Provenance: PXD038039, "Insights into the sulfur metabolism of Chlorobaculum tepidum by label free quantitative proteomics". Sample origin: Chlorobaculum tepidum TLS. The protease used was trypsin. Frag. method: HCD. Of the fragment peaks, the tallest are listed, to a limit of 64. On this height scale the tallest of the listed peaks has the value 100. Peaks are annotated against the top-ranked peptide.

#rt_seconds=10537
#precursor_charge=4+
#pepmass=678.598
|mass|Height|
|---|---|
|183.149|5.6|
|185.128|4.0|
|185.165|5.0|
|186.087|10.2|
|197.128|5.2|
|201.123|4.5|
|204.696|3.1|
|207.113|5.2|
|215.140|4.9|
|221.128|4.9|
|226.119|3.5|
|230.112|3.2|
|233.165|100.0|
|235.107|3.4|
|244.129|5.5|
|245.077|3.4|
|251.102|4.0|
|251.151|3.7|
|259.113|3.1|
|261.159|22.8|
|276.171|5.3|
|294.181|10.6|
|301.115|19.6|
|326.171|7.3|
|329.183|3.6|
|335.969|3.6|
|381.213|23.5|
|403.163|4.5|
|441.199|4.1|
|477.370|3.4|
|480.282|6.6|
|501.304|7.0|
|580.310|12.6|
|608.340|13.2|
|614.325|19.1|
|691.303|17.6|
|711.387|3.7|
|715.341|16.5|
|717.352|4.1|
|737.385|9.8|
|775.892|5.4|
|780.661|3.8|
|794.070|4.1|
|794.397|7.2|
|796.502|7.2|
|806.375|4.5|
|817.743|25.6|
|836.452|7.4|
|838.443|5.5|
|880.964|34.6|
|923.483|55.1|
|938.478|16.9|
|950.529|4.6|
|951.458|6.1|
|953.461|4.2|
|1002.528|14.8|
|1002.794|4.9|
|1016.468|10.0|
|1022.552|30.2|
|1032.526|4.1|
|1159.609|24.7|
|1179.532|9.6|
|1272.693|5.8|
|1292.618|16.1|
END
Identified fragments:
- y2 +FK, 294.181
- y3 +S, 381.213
- y4 +V, 480.282
- y6 +GA, 608.340
- y7 +E, 737.385
- y8 +V, 836.452
- y9 +S, 923.483
- y10 +V, 1022.552
- y11 +H, 1159.609
- y11^2, 580.310
- y12 +L, 1272.693
- y14^2 +DY, 775.892
- y16^2 +PL, 880.964
- y18^2 +KD, 1002.528
- y21^3 +NDF, 794.070
- y22^3 +A, 817.743
- b2 +FI, 261.159
- b8, 951.458
- y2-H2O, 276.171
- b6-NH3, 691.303
- a2, 233.165
- int. IA, 185.128
- int. AN, 186.087
- int. SF-CO, 207.113
- int. SF, 235.107
- int. KD, 244.129
- int. LH, 251.151
- int. AND, 301.115
- int. DPL, 326.171
- int. DPLD, 441.199
Interpretation: FIANDFKDPLDYLHVSVEGAVSFK [near certain]
Modifications: none; Formula: C127H187N29O37; Calculated mass: 2710.3643 Da; Share of listed intensity explained: 70%; Cleavages seen: 15 of 23; Protein: Chaperone protein HtpG (htpG, Q8KE61); Protein positions: 248-271; Taxon: Chlorobaculum tepidum; Observed mass: 2710.363 Da; Order not fixed by the main ion series: F1-I2, N4-F6, K7-D8, P9-L10, D11-Y12, G19-A20, F23-K24